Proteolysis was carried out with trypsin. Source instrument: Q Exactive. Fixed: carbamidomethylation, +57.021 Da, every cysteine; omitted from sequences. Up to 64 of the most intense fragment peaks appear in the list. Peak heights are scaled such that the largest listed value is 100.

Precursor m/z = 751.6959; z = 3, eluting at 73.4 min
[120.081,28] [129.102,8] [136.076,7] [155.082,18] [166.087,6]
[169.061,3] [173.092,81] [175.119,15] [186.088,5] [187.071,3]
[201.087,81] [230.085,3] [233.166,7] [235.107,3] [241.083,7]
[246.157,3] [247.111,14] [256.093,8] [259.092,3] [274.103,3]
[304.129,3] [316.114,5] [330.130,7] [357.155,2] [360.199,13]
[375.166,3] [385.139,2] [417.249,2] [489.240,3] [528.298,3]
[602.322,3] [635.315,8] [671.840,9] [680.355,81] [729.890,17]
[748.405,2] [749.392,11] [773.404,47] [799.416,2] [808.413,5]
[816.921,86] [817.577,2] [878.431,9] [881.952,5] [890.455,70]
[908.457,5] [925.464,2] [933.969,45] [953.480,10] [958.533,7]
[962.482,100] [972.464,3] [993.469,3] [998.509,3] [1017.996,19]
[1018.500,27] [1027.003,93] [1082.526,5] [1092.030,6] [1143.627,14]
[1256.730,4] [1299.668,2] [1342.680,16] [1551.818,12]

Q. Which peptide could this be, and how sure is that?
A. {"AEEGSFSSVPLRDEFLENAR": "very strong, 99%"}

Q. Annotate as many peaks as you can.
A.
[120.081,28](imm(F)) [129.102,8](unknown) [136.076,7](unknown) [155.082,18](unknown) [166.087,6](unknown)
[169.061,3](int. EG-18) [173.092,81](a2) [175.119,15](y1) [186.088,5](int. NA) [187.071,3](int. EG)
[201.087,81](b2) [230.085,3](unknown) [233.166,7](unknown) [235.107,3](int. SF) [241.083,7](int. EE-18)
[246.157,3](y2) [247.111,14](unknown) [256.093,8](int. EGS-18) [259.092,3](int. EE) [274.103,3](int. EGS)
[304.129,3](unknown) [316.114,5](int. EEG) [330.130,7](b3) [357.155,2](unknown) [360.199,13](y3)
[375.166,3](unknown) [385.139,2](unknown) [417.249,2](unknown) [489.240,3](y4) [528.298,3](unknown)
[602.322,3](y5) [635.315,8](unknown) [671.840,9](y11-17(2+)) [680.355,81](y11(2+)) [729.890,17](y12(2+))
[748.405,2](unknown) [749.392,11](y6) [773.404,47](y13(2+)) [799.416,2](unknown) [808.413,5](y14-17(2+))
[816.921,86](y14(2+)) [817.577,2](unknown) [878.431,9](y7) [881.952,5](unknown) [890.455,70](y15(2+))
[908.457,5](unknown) [925.464,2](y16-17(2+)) [933.969,45](y16(2+)) [953.480,10](y17-18(2+)) [958.533,7](unknown)
[962.482,100](y17(2+)) [972.464,3](unknown) [993.469,3](y8) [998.509,3](unknown) [1017.996,19](y18-18(2+))
[1018.500,27](y18-17(2+)) [1027.003,93](y18(2+)) [1082.526,5](y19-18(2+)) [1092.030,6](unknown) [1143.627,14](unknown)
[1256.730,4](unknown) [1299.668,2](unknown) [1342.680,16](y11-17) [1551.818,12](unknown)

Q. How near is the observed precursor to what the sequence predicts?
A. With a calculated m/z of 751.6976, the error comes to -2.2 ppm.